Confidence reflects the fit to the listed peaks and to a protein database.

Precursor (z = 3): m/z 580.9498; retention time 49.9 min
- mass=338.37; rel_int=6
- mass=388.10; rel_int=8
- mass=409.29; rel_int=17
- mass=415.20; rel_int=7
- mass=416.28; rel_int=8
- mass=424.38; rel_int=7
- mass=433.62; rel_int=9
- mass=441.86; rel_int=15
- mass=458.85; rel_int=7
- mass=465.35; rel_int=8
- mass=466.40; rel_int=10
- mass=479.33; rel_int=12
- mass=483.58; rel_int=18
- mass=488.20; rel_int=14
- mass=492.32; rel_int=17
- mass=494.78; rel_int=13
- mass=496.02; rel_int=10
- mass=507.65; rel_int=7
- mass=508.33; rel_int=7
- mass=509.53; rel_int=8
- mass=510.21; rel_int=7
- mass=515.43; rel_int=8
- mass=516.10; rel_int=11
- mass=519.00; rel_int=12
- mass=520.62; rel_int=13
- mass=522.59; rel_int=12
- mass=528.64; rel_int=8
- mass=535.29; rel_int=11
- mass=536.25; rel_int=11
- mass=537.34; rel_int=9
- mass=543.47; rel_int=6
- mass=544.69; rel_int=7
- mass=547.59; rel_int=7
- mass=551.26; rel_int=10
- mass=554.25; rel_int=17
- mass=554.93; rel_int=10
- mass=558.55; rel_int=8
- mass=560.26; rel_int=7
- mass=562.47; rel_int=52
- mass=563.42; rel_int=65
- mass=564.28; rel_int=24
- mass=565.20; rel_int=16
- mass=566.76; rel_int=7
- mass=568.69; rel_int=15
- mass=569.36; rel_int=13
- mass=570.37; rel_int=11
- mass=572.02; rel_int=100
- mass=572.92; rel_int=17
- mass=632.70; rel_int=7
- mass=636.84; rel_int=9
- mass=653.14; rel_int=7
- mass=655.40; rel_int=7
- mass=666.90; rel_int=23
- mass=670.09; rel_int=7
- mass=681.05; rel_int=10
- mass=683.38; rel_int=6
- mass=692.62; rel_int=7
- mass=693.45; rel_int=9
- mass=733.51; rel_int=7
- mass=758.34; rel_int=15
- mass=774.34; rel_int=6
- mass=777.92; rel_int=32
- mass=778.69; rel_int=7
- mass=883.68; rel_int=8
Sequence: ADDVRPEVTWYFSR
Conf.: 0.98
PTMs: none
Elemental formula: C79H113N21O24
Error: +0.5 ppm
Share of listed intensity explained: 29%
Bond coverage: 5 of 13
Residues the ladder does not order: A1-D2, D3-V8, F12-R14
Peak labels:
572.02  y4
777.92  y12(2+)
666.90  b11(2+)
554.25  y4-H2O
492.32  b9(2+)
409.29  y3
572.92  y4 iso1
441.86  b8(2+)
758.34  y5

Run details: The sample analysed here came from Canis lupus familiaris. Sample conditions: treatment: GST-galectin 8 pull-down; extract: apical biotinylation and two-step affinity purification. Peptides were produced with trypsin as the protease. Mass spectrometer: LTQ Orbitrap Elite. Fragmentation method: CID. Fragment m/z values are accurate only to about 0.5.